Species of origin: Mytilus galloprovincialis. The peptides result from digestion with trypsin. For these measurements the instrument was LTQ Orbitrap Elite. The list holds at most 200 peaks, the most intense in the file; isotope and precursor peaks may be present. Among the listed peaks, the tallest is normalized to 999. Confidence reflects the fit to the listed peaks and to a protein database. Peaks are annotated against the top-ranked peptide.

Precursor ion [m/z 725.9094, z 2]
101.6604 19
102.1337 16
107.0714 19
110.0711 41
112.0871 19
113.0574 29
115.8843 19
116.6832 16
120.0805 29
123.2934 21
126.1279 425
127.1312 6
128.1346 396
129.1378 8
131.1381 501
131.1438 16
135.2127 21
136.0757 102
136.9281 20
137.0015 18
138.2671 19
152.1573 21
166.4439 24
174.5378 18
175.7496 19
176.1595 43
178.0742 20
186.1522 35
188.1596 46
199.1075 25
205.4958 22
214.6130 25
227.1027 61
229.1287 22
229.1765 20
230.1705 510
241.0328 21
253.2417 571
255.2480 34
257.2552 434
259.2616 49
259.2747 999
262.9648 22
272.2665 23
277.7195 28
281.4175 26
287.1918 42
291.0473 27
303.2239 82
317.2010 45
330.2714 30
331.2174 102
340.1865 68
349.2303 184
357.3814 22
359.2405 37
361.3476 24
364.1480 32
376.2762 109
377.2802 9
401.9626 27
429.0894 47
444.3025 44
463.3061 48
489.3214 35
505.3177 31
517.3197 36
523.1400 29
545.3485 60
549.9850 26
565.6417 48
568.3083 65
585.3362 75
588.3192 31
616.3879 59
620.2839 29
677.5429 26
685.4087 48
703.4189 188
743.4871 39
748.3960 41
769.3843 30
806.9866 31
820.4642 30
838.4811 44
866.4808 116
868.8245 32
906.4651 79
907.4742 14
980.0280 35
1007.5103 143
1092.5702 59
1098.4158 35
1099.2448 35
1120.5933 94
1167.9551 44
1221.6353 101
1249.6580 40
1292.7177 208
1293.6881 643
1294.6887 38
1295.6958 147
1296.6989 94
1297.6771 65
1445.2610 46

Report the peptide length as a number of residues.
11 residues in total.

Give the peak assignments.
359.2405 = y3, 585.3362 = y5, 748.3960 = y6, 906.4651 = y8, 1007.5103 = y9, 1120.5933 = y10, 331.2174 = b1, 444.3025 = b2, 545.3485 = b3, 616.3879 = b4, 703.4189 = b5, 866.4808 = b6, 1092.5702 = b8, 229.1287 = y2-17, 568.3083 = y5-17, 685.4087 = b5-18, 303.2239 = a1, 838.4811 = a6, 112.0871 = immonium R-17, 136.0757 = immonium Y, 230.1705 = whole tag, 126.1279 = tag reporter, 127.1312 = tag reporter, 128.1346 = tag reporter, 129.1378 = tag reporter, 131.1381 = tag reporter, 131.1438 = tag reporter, 907.4742 = y8 M+1

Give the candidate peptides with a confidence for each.
(+229.16)-TLTASYPELAR (0.99)